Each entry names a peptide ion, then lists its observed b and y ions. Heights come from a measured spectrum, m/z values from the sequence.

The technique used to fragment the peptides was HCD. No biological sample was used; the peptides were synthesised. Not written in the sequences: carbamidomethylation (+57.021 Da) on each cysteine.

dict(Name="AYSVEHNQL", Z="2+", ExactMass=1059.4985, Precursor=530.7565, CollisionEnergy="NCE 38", m_z=[132.102, 235.108, 260.160, 322.140, 374.203, 495.238, 511.262, 640.305, 687.310, 739.373, 801.353, 826.405, 989.469], i=[61, 100, 4, 26, 19, 11, 87, 28, 11, 17, 9, 75, 4], ion=["y1", "b2", "y2", "b3", "y3", "y8(2+)", "y4", "y5", "b6", "y6", "b7", "y7", "y8"])

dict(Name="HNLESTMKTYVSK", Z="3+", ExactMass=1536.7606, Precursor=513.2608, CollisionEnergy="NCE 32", m_z=[147.113, 234.145, 247.622, 252.109, 291.138, 299.166, 333.213, 363.213, 365.193, 428.733, 471.229, 479.257, 494.236, 496.277, 521.753, 522.773, 581.268, 587.295, 597.324, 603.285, 643.837, 652.819, 682.315, 696.335, 700.858, 725.419, 813.356, 856.460, 941.451, 957.507, 1044.539, 1173.582], i=[61, 100, 2, 76, 2, 2, 28, 14, 34, 11, 2, 6, 51, 27, 23, 20, 22, 8, 76, 18, 21, 6, 30, 5, 25, 42, 24, 17, 7, 5, 12, 8], ion=["y1", "y2", "b4(2+)", "b2", "b5(2+)", "y5(2+)", "y3", "y6(2+)", "b3", "y7(2+)", "b8(2+)", "y8(2+)", "b4", "y4", "b9(2+)", "y9(2+)", "b5", "y10(2+)", "y5", "b10(2+)", "y11(2+)", "b11(2+)", "b6", "b12(2+)", "y12(2+)", "y6", "b7", "y7", "b8", "y8", "y9", "y10"])

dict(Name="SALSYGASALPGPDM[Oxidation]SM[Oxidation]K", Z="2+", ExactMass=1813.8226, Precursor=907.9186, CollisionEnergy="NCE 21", m_z=[359.193, 522.256, 650.314, 728.826, 797.317, 808.384, 894.370, 921.468, 1007.454, 1078.491, 1165.523, 1236.560, 1293.581], i=[3, 3, 7, 5, 4, 7, 100, 23, 19, 7, 11, 4, 9], ion=["b4", "b5", "b7", "y14(2+)", "y7", "b9", "y8", "b10", "y9", "y10", "y11", "y12", "y13"])

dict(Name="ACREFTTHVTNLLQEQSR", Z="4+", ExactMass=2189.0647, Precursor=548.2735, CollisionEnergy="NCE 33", m_z=[175.119, 262.151, 324.159, 380.701, 390.210, 502.224, 519.252, 551.759, 602.282, 647.311, 659.304, 664.287, 713.376, 715.846, 760.395, 772.388, 866.383, 1003.441, 1102.510], i=[9, 8, 3, 2, 17, 23, 41, 20, 19, 100, 97, 1, 2, 71, 5, 4, 6, 4, 2], ion=["y1", "y2", "y5(2+)", "y6(2+)", "y3", "b8(2+)", "y4", "b9(2+)", "b10(2+)", "y5", "b11(2+)", "b5", "y12(2+)", "b12(2+)", "y6", "b13(2+)", "b7", "b8", "b9"])

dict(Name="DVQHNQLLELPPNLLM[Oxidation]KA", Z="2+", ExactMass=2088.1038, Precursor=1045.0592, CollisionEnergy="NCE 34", m_z=[215.103, 218.150, 343.161, 365.185, 478.269, 480.220, 539.270, 591.353, 594.263, 595.812, 644.338, 722.322, 802.449, 806.428, 873.982, 899.502, 948.490, 1000.535, 1012.586, 1077.532, 1141.629, 1190.616, 1254.713, 1287.669, 1367.797], i=[6, 23, 7, 28, 11, 26, 4, 5, 30, 2, 2, 46, 12, 7, 4, 100, 28, 2, 10, 62, 5, 55, 5, 2, 2], ion=["b2", "y2", "b3", "y3", "y4", "b4", "b9(2+)", "y5", "b5", "b10(2+)", "b11(2+)", "b6", "y7", "b14(2+)", "y15(2+)", "y8", "b8", "b17(2+)", "y9", "b9", "y10", "b10", "y11", "b11", "y12"])

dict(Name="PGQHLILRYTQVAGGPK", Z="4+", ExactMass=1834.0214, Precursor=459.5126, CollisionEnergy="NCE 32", m_z=[147.113, 155.081, 210.603, 244.166, 264.661, 267.145, 283.140, 301.187, 305.856, 323.687, 358.208, 360.210, 379.214, 380.229, 393.893, 420.199, 429.246, 436.579, 458.280, 469.602, 493.281, 512.288, 518.303, 528.314, 531.295, 533.283, 538.796, 539.811, 579.997, 590.335, 595.338, 646.367, 651.880, 654.365, 656.373, 703.899, 708.422, 739.417, 757.420, 767.928, 776.952, 796.439, 920.484, 1078.616], i=[17, 10, 15, 30, 1, 18, 18, 16, 1, 4, 48, 3, 1, 2, 3, 57, 60, 20, 4, 2, 2, 3, 23, 21, 3, 21, 7, 6, 27, 18, 72, 10, 100, 54, 4, 18, 34, 2, 3, 1, 15, 2, 3, 1], ion=["y1", "b2", "b4(2+)", "y2", "y6(2+)", "b5(2+)", "b3", "y3", "b8(3+)", "b6(2+)", "y4", "b9(3+)", "y8(2+)", "b7(2+)", "b10(3+)", "b4", "y5", "b11(3+)", "b8(2+)", "b12(3+)", "b13(3+)", "b14(3+)", "y14(3+)", "y6", "b15(3+)", "b5", "y10(2+)", "b9(2+)", "y16(3+)", "b10(2+)", "y11(2+)", "b6", "y12(2+)", "b11(2+)", "y7", "b12(2+)", "y13(2+)", "b13(2+)", "y8", "b14(2+)", "y14(2+)", "b15(2+)", "y9", "b9"])

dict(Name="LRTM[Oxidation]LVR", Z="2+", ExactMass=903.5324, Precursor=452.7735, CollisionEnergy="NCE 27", m_z=[175.119, 270.192, 274.187, 316.183, 318.181, 365.718, 371.240, 387.271, 396.231, 518.276, 534.307, 631.360, 635.354, 730.428], i=[100, 15, 20, 8, 2, 4, 4, 6, 5, 8, 5, 19, 36, 50], ion=["y1", "b2", "y2", "b5(2+)", "y5(2+)", "b6(2+)", "b3", "y3", "y6(2+)", "b4", "y4", "b5", "y5", "b6"])

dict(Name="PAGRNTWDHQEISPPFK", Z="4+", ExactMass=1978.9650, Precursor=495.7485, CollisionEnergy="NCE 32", m_z=[147.113, 169.097, 226.119, 244.647, 294.181, 388.516, 391.234, 431.530, 449.712, 469.225, 488.287, 496.263, 498.236, 518.241, 541.785, 575.319, 582.271, 604.632, 628.311, 646.792, 688.403, 703.334, 746.850, 817.445, 898.417], i=[53, 8, 8, 10, 20, 35, 20, 30, 13, 21, 75, 100, 43, 25, 15, 41, 12, 12, 68, 37, 15, 13, 29, 23, 27], ion=["y1", "b2", "b3", "y4(2+)", "y2", "b10(3+)", "y3", "b11(3+)", "b8(2+)", "b12(3+)", "y4", "b5", "b13(3+)", "b9(2+)", "y9(2+)", "y5", "b10(2+)", "y15(3+)", "y16(3+)", "b11(2+)", "y6", "b12(2+)", "b13(2+)", "y7", "b8"])